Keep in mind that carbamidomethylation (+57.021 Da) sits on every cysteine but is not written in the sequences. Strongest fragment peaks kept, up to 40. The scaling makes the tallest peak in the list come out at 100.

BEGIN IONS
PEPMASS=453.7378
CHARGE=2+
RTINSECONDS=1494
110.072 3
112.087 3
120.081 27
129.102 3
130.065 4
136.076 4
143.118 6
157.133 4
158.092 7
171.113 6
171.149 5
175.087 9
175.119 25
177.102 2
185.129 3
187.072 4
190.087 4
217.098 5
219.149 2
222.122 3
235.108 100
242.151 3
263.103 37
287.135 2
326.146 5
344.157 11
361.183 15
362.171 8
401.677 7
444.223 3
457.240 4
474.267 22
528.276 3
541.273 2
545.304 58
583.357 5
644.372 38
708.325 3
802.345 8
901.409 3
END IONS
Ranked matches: {"DFVAIGER": 0.99}
PTMs: none; Monoisotopic mass: 905.4607 Da; Intensity explained: 83%; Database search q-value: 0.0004; From protein: Citrate synthase (gltA, A0AA91DCN5); Protein positions: 428-435; Stretches of unproven order: D1-F2, G6-E7
Labelled peaks: [(175.119, "y1"), (361.183, "y3"), (474.267, "y4"), (545.304, "y5"), (644.372, "y6"), (263.103, "b2"), (362.171, "b3"), (158.092, "y1-NH3"), (287.135, "y2-NH3"), (457.240, "y4-NH3"), (344.157, "b3-H2O"), (528.276, "b5-H2O"), (235.108, "a2"), (143.118, "internal VA-CO"), (157.133, "internal AI-CO"), (171.113, "internal VA"), (185.129, "internal AI"), (187.072, "internal GE"), (242.151, "internal AIG"), (112.087, "imm. R-NH3"), (120.081, "imm. F")]

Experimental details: Sampled organism(s): Methylomonas sp. Recorded for this sample: strain: DH-1; material: cells; medium: nitrate mineral salts medium with 20% methane. Proteins were subjected to digestion with trypsin. Note that the data were acquired on Q Exactive Plus with HCD fragmentation.